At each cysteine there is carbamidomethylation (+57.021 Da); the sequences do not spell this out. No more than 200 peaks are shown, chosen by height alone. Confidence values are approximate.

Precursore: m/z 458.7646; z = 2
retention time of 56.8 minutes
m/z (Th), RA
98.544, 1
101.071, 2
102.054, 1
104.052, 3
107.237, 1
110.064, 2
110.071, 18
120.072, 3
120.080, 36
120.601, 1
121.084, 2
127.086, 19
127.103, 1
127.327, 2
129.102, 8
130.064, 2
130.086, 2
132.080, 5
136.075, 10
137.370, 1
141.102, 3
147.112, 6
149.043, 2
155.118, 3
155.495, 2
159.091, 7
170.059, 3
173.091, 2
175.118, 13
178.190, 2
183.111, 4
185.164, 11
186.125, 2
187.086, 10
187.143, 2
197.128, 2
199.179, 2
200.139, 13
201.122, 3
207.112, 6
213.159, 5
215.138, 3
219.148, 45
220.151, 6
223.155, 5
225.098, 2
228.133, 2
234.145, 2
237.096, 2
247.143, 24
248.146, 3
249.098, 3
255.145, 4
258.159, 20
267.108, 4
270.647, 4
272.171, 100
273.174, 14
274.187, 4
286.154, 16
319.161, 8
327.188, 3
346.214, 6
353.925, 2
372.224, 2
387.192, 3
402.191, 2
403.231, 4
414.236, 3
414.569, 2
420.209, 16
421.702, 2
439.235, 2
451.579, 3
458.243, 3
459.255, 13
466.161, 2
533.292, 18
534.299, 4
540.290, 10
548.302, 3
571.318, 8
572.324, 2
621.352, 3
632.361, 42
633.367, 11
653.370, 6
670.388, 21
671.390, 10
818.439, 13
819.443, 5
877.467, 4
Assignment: FVVLADPR
ID confidence: near certain, 98%
Formula: C43H69N11O11; Calculated mass: 915.5178 Da; Intensity explained: 43%; Bond coverage: 4 of 7; Source protein: Trafficking protein particle complex subunit 4 (TRAPPC4, Q9Y296); Residues the ladder does not order: F1-V2, L4-D6
Fragment ions:
120.080  imm. F
121.084  imm. F M+1
175.118  y1
185.164  int(VL-CO)
213.159  int(VL)
219.148  a2
220.151  a2 M+1
247.143  b2
248.146  b2 M+1
255.145  y2-NH3
272.171  y2
273.174  y2 M+1
327.188  y6-NH3²⁺
346.214  b3
571.318  y5
572.324  y5 M+1
670.388  y6
671.390  y6 M+1
Probable second peptide in the scan: VWVLTGDK, charge 2, m/z 459.26; its peaks: y1 147.112, b2 286.154, y3 319.161, y4 420.209, y5 533.292, y6 632.361, y7 818.439

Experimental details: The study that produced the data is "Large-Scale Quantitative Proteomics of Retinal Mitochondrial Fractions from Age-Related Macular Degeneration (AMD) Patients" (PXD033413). Taxonomy: Homo sapiens. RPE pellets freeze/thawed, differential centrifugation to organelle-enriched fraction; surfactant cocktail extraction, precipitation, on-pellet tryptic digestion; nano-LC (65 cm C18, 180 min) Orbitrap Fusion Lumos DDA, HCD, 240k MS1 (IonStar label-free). Recorded for this sample: material: retinal pigment epithelium, organelle-enriched fraction; clinical group: early AMD (Minnesota Grading System stage 2). Protein cleavage by trypsin. Instrument | Orbitrap Fusion Lumos.